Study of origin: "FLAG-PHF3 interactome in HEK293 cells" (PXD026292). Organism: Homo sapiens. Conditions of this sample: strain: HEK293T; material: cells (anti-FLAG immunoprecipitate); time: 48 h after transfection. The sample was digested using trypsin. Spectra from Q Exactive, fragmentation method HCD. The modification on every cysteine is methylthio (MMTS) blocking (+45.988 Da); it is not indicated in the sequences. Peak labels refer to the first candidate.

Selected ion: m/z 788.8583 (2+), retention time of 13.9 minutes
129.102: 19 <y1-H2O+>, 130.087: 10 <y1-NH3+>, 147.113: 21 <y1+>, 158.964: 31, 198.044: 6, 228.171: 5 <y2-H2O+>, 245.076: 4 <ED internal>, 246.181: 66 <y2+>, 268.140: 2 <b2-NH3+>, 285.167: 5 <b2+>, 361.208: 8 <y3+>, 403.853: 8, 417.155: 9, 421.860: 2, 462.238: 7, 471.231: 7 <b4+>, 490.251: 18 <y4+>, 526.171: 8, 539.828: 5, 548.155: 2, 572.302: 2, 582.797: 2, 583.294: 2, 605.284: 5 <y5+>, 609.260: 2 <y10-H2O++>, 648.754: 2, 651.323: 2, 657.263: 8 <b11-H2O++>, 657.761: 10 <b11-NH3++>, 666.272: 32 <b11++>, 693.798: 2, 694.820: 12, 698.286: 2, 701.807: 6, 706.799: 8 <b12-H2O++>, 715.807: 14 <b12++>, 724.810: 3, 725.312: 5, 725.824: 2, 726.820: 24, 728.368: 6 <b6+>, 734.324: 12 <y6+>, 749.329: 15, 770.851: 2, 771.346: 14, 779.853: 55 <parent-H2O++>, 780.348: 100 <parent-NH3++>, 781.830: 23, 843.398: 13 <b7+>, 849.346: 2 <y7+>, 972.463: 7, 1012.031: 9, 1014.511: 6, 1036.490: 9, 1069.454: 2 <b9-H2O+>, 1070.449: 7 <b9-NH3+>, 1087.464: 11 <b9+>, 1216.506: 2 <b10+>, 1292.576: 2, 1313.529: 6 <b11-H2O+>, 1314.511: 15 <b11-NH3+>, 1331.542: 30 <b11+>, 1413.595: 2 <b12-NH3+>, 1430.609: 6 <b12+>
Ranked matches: {"QRGEKEDEDEDVK": 0.99}
Mods: none | Elemental formula: C62H101N19O29 | Matched intensity: 69% | Bonds covered: 9 of 12 | Source protein: A-kinase anchor protein 8 (AKAP8, O43823) | Protein's organism: Homo sapiens | Order not fixed by the main ion series: Q1-R2, G3-E4, K5-E6